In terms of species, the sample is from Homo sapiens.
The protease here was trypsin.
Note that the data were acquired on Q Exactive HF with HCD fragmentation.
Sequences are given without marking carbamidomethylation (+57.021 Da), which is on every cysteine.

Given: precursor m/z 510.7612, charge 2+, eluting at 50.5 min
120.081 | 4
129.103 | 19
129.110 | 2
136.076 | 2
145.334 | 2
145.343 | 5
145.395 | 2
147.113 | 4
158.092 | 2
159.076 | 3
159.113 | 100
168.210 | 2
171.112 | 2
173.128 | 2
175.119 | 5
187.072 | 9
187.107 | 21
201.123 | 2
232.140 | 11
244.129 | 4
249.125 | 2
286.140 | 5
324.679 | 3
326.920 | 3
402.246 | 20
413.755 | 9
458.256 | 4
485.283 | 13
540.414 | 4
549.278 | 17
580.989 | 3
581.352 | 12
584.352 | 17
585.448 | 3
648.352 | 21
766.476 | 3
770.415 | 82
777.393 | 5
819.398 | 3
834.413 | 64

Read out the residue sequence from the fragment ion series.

The uncharged mass of the precursor at m/z 510.7612 (2+) is 1019.508 Da.

y ladder from the C-terminus, baseline water + proton = 19.018:
y1 175.119: +156.101 = R
y2 232.140: +57.021 = G
y4 402.246: +170.106 = a gap consistent with A + V, or G + L/I
y5 549.278: +147.032 = M(+15.99)
y6 648.352: +99.074 = V
y7 777.393: +129.041 = E
y8 834.413: +57.020 = G
From the last y ion to the whole peptide (MH+): 186.10 = a gap consistent with S + V

Series: b; read from: N-terminus; start: a proton (1.007):
b2 187.107: +186.100 = a gap consistent with S + V
b3 244.129: +57.022 = G

Sequence with mass gaps: [gap 186.100]GEVM[+15.9949][gap 170.106]GR.

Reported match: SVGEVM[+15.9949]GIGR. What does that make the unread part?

SV accounts for the 186.100 gap (calc. 186.100).
GI accounts for the 170.106 gap (calc. 170.106).
The peptide's calculated mass is 1019.507 Da.

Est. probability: 99%
Labelled peaks: 159.11 a2, 770.42 y8-CH4SO, 834.41 y8, 648.35 y6, 187.11 b2, 402.25 y4, 584.35 y6-CH4SO, 549.28 y5, 485.28 y5-CH4SO, 232.14 y2, 187.07 int. GE, 777.39 y7, 175.12 y1, 286.14 int. VGE, 244.13 b3, 324.68 y6²⁺, 159.08 int. GE-CO, 171.11 int. GI, 158.09 y1-NH3